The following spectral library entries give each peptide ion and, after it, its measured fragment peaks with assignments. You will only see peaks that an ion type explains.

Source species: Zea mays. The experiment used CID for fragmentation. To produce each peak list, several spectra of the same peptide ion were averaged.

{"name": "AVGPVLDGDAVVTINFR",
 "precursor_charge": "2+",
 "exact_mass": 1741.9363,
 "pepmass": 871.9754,
 "mzs": [396.253, 424.249, 436.223, 509.337, 537.330, 549.305, 650.353, 652.357, 749.420, 758.401, 786.911, 848.488, 862.955, 863.457, 895.443, 919.523, 994.505, 1034.550, 1091.570, 1206.597, 1319.681],
 "intensities": [15, 25, 24, 21, 43, 20, 56, 32, 60, 53, 100, 29, 22, 25, 16, 28, 21, 14, 38, 48, 24],
 "annotation": ["a5+", "b5+", "y3+", "a6+", "b6+", "y4+", "y5+", "b7+", "y6+", "y14++", "y15++", "y7+", "p-H2O++", "p-NH3++", "b10+", "y8+", "b11+", "y9+", "y10+", "y11+", "y12+"]}
Reliability: secure, 99%

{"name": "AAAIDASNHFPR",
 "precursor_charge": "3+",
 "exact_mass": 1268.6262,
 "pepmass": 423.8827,
 "mzs": [272.166, 414.705, 419.231, 472.215, 538.285, 556.292, 653.312, 670.330, 757.360, 828.398, 943.424, 1056.507],
 "intensities": [24, 17, 42, 27, 9, 33, 9, 30, 60, 40, 100, 10],
 "annotation": ["y2+", "y7++", "y3+", "y8++", "y4-H2O+", "y4+", "y5-NH3+", "y5+", "y6+", "y7+", "y8+", "y9+"]}
Reliability: secure, 99%

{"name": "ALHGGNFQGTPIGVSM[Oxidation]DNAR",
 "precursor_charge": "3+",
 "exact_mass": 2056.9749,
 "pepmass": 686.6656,
 "mzs": [413.196, 441.708, 475.215, 483.224, 492.231, 506.256, 531.751, 538.255, 540.756, 550.264, 588.782, 622.252, 645.285, 669.334, 680.653, 697.331, 709.282, 801.372, 808.351, 825.388, 865.371, 882.409, 914.453, 955.460, 965.447, 978.452, 983.455, 1011.506, 1075.505],
 "intensities": [12, 14, 11, 14, 17, 9, 13, 93, 8, 13, 13, 12, 12, 10, 27, 28, 56, 21, 21, 25, 100, 32, 6, 7, 29, 17, 65, 14, 69],
 "annotation": ["b8++", "b9++", "y4+", "b10-H2O++", "b10++", "y10-CH4SO++", "b11-H2O++", "y10++", "b11++", "b6+", "y11++", "y5+", "y6-CH4SO+", "a7+", "p-H2O+++", "b7+", "y6+", "y8-CH4SO+", "y7+", "b8+", "y8+", "b9+", "y9-CH4SO+", "a10+", "b10-H2O+", "y9+", "b10+", "y10-CH4SO+", "y10+"]}
Reliability: secure, 99%

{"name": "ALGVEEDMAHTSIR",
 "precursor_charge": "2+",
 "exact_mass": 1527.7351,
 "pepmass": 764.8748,
 "mzs": [242.145, 313.217, 341.212, 375.228, 442.259, 470.254, 476.275, 571.299, 585.755, 594.760, 599.292, 613.331, 644.294, 663.797, 672.803, 684.367, 714.319, 729.346, 755.859, 815.407, 845.355, 916.395, 930.432, 1053.451, 1059.474, 1188.516, 1287.590, 1344.604],
 "intensities": [21, 21, 18, 13, 8, 15, 34, 7, 9, 26, 12, 52, 22, 15, 100, 47, 20, 26, 40, 50, 8, 14, 50, 11, 50, 65, 7, 15],
 "annotation": ["b3+", "a4+", "b4+", "y3+", "a5+", "b5+", "y4+", "a6+", "y10-H2O++", "y10++", "b6+", "y5+", "y11++", "y12-H2O++", "y12++", "y6+", "b7+", "y13++", "p-H2O++", "y7+", "b8+", "b9+", "y8+", "b10+", "y9+", "y10+", "y11+", "y12+"]}
Reliability: secure, 99%

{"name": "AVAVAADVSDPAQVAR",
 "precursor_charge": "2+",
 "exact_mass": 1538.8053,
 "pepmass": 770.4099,
 "mzs": [242.145, 313.180, 313.217, 341.213, 412.250, 483.283, 641.364, 685.344, 756.390, 843.419, 899.433, 942.486, 1057.511, 1128.550, 1199.587],
 "intensities": [21, 18, 9, 18, 28, 9, 82, 7, 25, 100, 5, 32, 54, 45, 46],
 "annotation": ["b3+", "internal AVAA", "a4+", "b4+", "b5+", "b6+", "y6+", "y14++", "y7+", "y8+", "b10+", "y9+", "y10+", "y11+", "y12+"]}
Reliability: secure, 99%

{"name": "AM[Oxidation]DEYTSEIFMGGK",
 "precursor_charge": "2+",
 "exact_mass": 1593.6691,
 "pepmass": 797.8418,
 "mzs": [261.150, 334.098, 463.141, 539.257, 562.211, 598.207, 626.205, 652.335, 709.233, 727.244, 762.320, 762.816, 765.834, 766.333, 781.385, 788.813, 850.405, 868.415, 943.314, 969.456, 1056.409, 1057.430, 1132.520, 1261.566, 1376.589, 1377.597],
 "intensities": [24, 37, 61, 70, 16, 26, 26, 28, 13, 22, 22, 29, 40, 54, 23, 29, 11, 62, 16, 100, 17, 17, 49, 17, 26, 27],
 "annotation": ["y3+", "b3+", "b4+", "y5+", "b5-CH4SO+", "a5+", "b5+", "y6+", "b6-H2O+", "b6+", "y13++", "y13++ 13C", "p-CH4SO++", "p-CH4SO++ 13C", "y7+", "p-H2O++", "y8-H2O+", "y8+", "b8+", "y9+", "b9+", "b9+ 13C", "y10+", "y11+", "y12+", "y12+ 13C"]}
Reliability: secure, 99%